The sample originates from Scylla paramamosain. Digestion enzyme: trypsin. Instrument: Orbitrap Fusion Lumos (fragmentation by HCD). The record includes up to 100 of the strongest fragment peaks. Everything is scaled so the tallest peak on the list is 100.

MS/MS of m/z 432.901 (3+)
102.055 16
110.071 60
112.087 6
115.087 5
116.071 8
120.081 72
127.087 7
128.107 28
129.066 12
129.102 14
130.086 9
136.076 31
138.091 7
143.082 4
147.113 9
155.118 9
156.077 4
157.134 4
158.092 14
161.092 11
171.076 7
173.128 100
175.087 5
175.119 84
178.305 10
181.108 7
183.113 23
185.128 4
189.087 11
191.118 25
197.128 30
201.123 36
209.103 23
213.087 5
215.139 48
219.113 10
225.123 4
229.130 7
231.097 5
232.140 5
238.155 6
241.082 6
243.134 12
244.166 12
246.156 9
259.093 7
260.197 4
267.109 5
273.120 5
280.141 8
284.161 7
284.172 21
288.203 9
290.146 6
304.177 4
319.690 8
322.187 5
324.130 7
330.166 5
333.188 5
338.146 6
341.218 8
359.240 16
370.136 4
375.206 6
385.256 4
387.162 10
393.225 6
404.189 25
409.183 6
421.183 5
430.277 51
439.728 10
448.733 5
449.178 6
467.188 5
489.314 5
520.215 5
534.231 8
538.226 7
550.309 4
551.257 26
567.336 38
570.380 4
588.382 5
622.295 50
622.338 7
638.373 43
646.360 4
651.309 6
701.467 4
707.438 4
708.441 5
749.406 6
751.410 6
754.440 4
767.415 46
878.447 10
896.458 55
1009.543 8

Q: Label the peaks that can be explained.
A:
Imm-E 102.055
Imm-H 110.071
Imm-R-NH3 112.087
int. AL-CO 157.134
y1-NH3 158.092
int. TS-CO 161.092
int. TS-H2O 171.076
a2 173.128
y1 175.119
int. AH-CO 181.108
b2-H2O 183.113
int. AL 185.128
int. TS 189.087
b2 201.123
int. AH 209.103
int. LE-CO 215.139
int. LE-H2O 225.123
y2-NH3 229.130
int. EE-CO 231.097
int. EE-H2O 241.082
int. LE 243.134
y2 246.156
int. EE 259.093
int. AHA 280.141
y5++ 284.172
y6++ 319.690
int. HAL 322.187
int. SLE 330.166
int. EAH 338.146
y3 359.240
y7-H2O++ 375.206
int. AHAL 393.225
int. EAHA 409.183
y4 430.277
y8-H2O++ 439.728
y8++ 448.733
int. EEAH 467.188
y5-NH3 550.309
y5 567.336
y6 638.373
y7-H2O 749.406
y7 767.415
y8-H2O 878.447
y8 896.458
y9 1009.543

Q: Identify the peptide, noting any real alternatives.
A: VTSLEEAHALAR
ID confidence: 0.99

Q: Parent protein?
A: Ras protein (O3P69_004298, A0AAW0UHX5), residues 138 to 149.

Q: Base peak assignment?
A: The ion at m/z 173.128 is a2, corresponding to the first 2 residues (VT), charge 1+, minus CO.

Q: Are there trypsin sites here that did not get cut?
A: None present.